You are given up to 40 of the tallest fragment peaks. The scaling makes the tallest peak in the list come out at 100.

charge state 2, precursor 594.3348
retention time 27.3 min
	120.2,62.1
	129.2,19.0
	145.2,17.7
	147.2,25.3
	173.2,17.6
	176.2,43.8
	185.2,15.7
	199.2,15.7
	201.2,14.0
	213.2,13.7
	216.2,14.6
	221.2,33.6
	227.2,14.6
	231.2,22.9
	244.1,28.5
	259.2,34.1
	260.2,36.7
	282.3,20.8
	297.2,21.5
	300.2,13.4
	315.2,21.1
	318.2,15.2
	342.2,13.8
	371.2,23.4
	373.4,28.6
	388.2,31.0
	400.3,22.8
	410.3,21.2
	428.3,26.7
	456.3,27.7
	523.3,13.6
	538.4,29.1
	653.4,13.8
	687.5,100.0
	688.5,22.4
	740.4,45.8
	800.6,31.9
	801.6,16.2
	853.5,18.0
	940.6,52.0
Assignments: y1-H2O at 129.2; b2 at 145.2; y1 at 147.2; a3 at 231.2; b3 at 259.2; y2 at 260.2; b4-NH3 at 371.2; y3 at 373.4; b4 at 388.2; y7 at 687.5; y7 13C at 688.5; y8 at 800.6; y8 13C at 801.6
Peptide candidates:
1. SGNEIGGSILLK, 99%
Formula: C51H90N14O18; Mass error: -0.6 ppm; Neutral mass: 1186.655 Da; Order taken from the database: S1-G2, G6-I9

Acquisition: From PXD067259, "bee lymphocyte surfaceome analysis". This one is from Apis mellifera. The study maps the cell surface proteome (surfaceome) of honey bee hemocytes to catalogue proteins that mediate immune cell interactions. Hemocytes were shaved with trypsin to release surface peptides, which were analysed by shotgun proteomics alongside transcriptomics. Digestion was done with trypsin. Spectra from Orbitrap Exploris 240, fragmentation method HCD. Fragment m/z values are accurate only to about 0.5.